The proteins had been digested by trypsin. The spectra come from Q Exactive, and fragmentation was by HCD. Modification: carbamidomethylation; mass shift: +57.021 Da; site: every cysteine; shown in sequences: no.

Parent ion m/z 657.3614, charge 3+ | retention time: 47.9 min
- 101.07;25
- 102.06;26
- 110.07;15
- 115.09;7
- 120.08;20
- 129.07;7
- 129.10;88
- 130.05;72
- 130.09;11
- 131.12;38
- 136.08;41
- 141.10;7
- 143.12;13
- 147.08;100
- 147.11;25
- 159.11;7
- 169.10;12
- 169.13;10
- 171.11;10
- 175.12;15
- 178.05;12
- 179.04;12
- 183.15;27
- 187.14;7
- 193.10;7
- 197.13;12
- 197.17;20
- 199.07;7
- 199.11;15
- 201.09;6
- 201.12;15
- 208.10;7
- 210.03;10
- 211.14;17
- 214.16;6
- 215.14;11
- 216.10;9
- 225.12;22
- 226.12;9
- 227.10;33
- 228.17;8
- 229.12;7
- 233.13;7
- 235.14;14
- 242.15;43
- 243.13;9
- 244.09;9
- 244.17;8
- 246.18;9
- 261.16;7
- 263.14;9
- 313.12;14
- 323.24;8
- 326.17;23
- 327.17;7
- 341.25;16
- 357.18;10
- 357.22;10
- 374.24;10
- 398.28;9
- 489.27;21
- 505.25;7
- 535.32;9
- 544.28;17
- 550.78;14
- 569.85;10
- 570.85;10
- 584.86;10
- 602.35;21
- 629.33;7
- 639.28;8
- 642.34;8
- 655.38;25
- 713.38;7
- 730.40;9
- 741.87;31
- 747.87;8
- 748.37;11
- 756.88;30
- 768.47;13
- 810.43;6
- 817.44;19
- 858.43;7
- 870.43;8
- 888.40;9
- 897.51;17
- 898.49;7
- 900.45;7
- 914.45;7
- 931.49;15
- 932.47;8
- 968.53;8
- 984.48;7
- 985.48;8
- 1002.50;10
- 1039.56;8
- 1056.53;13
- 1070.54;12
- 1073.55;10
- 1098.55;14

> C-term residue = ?
Lysine, K.

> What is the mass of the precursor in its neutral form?
Using (m/z − 1.00728) × 3, the mass is 1969.062 Da.

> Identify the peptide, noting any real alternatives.
KVAVEQLEAANSQIDQVK
Posterior probability: 99%

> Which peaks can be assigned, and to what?
101.07 = immonium Q, 102.06 = immonium E, 129.10 = y(1)-H2O, 130.09 = y(1)-NH3, 141.10 = b(3)-H2O++, 147.11 = y(1), 211.14 = b(2)-NH3, 228.17 = b(2), 246.18 = y(2), 357.18 = internal-VEQ, 357.22 = y(3)-NH3, 374.24 = y(3), 398.28 = b(4), 489.27 = y(4), 602.35 = y(5), 655.38 = b(6), 713.38 = y(6)-NH3, 768.47 = b(7), 817.44 = y(7), 897.51 = b(8), 914.45 = y(8)-NH3, 931.49 = y(8), 1056.53 = y(10)-NH3, 1073.55 = y(10)

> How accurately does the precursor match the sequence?
The calculated m/z equals 657.3566; accordingly, the error equals +7.3 ppm.

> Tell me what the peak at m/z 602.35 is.
Peak m/z 602.35 -> y(5): the last 5 residues (IDQVK), charge 1+.

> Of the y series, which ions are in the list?
y1, y2, y3, y4, y5, y7, y8 and y10.

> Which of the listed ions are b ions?
b2, b4, b6, b7 and b8.